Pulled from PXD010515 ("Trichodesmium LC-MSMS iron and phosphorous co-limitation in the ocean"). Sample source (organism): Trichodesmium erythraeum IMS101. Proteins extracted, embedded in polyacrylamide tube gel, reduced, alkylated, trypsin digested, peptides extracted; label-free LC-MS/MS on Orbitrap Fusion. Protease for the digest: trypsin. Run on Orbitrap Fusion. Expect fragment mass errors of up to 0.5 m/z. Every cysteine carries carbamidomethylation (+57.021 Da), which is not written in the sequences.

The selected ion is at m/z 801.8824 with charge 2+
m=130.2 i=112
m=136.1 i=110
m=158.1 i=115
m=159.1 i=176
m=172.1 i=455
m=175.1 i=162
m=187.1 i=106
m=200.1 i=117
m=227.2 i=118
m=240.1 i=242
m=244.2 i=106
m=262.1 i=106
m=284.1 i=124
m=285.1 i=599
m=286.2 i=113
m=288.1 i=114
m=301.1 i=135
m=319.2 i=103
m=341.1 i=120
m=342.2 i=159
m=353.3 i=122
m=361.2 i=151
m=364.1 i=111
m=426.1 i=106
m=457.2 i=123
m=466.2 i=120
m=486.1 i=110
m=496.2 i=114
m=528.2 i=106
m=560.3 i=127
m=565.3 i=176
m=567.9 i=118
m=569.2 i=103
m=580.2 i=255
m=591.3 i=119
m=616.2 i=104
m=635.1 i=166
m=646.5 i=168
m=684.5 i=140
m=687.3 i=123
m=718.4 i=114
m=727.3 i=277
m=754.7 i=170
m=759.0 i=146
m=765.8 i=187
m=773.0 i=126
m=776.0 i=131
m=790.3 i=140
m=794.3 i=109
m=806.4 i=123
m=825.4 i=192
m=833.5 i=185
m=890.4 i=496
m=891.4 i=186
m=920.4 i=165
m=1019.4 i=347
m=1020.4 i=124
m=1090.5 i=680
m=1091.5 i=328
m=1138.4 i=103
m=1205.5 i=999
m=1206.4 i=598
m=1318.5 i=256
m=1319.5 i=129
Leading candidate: GNLIDAEYFNFSGR
Match probability: 0.98
Mods: none
Chemical formula: C72H103N19O23
Calculated monoisotopic mass: 1601.7474 Da
Intensity explained: 52%
Bonds covered: 11 of 13
Protein match: Tetratricopeptide TPR_2 (Tery_3235, Q10ZH4)
Protein positions: 466-479
Species: Trichodesmium erythraeum
Observed mass: 1601.750 Da
Order taken from the database: G1-N2, S12-G13
Peak annotations: y1 = 175.1, y3 = 319.2, y4 = 466.2, y5 = 580.2, y6 = 727.3, y7 = 890.4, y8 = 1019.4, y9 = 1090.5, y10 = 1205.5, y11 = 1318.5, b2 = 172.1, b3 = 285.1, y3-H2O = 301.1, b5-NH3 = 496.2, immonium Y = 136.1, y7 iso1 = 891.4, y8 iso1 = 1020.4, y9 iso1 = 1091.5, y10 iso1 = 1206.4, y11 iso1 = 1319.5